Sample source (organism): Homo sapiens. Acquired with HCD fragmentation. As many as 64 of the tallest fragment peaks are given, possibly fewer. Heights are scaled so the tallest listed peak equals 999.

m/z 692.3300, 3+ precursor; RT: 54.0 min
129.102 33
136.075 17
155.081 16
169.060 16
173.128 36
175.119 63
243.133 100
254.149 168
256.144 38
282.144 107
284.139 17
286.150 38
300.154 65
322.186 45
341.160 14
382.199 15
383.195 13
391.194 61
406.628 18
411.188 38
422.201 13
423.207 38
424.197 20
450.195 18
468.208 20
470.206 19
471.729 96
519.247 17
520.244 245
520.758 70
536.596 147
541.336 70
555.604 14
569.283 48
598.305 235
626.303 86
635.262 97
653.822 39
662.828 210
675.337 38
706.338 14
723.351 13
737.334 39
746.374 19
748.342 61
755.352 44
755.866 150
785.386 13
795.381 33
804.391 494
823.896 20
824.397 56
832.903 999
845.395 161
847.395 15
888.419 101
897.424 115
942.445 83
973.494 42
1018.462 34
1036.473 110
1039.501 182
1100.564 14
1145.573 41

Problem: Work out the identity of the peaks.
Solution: y1 = 175.119; y3 = 391.194; y5 = 635.262; y6 = 748.342; y7 = 845.395; y7++ = 423.207; y8 = 942.445; y8++ = 471.729; y9 = 1039.501; y10++ = 598.305; y11++ = 662.828; y12++ = 755.866; y13++ = 804.391; y14++ = 832.903; y15++ = 897.424; b2 = 169.060; b3 = 282.144; b4 = 411.188; b5 = 468.208; b9 = 1036.473; y2-H2O = 286.150; y11-H2O++ = 653.822; y13-H2O++ = 795.381; y14-H2O++ = 823.896; y14-NH3++ = 824.397; y15-H2O++ = 888.419; b5-H2O = 450.195; b9-H2O = 1018.462; a3 = 254.149; a4 = 383.195; int(GP) = 155.081; int(LE) = 243.133; int(PW-CO) = 256.144; int(PW) = 284.139; int(GLE) = 300.154; int(GPW) = 341.160; int(EGPW) = 470.206; int(PWER) = 569.283

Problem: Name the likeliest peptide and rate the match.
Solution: (-17.03)-QGLEGPWERPPPLDESER (confidence 99%)

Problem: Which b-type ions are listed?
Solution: b2, b3, b4, b5 and b9.

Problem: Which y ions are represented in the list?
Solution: y1, y3, y5, y6, y7, y8, y9, y10, y11, y12, y13, y14 and y15.